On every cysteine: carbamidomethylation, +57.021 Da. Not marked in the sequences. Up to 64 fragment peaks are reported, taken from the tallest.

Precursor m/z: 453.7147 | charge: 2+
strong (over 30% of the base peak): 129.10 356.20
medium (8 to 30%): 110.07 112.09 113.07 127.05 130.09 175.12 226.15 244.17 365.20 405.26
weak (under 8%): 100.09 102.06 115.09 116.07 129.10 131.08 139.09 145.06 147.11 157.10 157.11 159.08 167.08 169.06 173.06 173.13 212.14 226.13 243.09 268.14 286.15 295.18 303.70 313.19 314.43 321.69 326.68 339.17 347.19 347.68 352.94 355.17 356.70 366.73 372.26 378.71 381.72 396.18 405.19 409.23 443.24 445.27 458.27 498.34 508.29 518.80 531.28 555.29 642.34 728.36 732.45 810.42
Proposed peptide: RPVPDS[+79.9663]R - 60%; anything else - 40%
Fragment matches:
  175.12 y(1)
  157.10 y(1)-H2O
  244.17 y(2)-H3PO4
  555.29 y(5)-H3PO4
  129.10 a(1)
  226.15 a(2)

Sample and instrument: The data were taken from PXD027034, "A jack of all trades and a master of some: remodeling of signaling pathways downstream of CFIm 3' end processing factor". In terms of species, the sample is from Homo sapiens. Tandem mass spectra were obtained on Q Exactive HF. Fragment masses are of low resolution, good to about 0.5 m/z.